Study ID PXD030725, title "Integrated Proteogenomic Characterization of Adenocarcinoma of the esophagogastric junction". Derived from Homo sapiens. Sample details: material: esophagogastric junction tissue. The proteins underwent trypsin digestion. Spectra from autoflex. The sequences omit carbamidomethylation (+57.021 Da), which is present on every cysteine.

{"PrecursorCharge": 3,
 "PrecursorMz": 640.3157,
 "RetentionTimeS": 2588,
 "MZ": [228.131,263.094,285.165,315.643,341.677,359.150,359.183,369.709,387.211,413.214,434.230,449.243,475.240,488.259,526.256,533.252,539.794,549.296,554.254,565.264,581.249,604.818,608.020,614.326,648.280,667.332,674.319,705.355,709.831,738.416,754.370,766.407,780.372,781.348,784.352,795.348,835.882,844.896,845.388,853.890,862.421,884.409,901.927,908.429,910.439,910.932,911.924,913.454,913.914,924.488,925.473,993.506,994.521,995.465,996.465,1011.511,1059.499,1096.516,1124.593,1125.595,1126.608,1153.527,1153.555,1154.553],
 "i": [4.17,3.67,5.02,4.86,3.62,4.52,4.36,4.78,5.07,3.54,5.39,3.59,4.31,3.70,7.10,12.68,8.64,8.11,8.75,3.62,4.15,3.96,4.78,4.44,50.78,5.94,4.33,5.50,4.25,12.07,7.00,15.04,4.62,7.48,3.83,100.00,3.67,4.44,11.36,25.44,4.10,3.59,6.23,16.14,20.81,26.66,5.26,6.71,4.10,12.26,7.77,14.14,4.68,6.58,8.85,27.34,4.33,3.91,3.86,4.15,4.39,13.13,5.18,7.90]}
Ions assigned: 315.643 [y6-H2O++], 533.252 [y5], 648.280 [y6], 674.319 [y13++], 795.348 [y7], 844.896 [y16-H2O++], 845.388 [y16-NH3++], 853.890 [y16++], 901.927 [y17-NH3++], 908.429 [y8], 910.439 [y17++], 995.465 [y9], 1011.511 [b10], 1124.593 [b11], 1125.595 [b11 isotope], 1126.608 [b11 2nd isotope]
Proposed sequence: VLNNME[Dehydrated]IGASLFDEEGAK
Assignment confidence: 35%
Not ruled out: something else, 65%
Precursor neutral mass: 1917.925 Da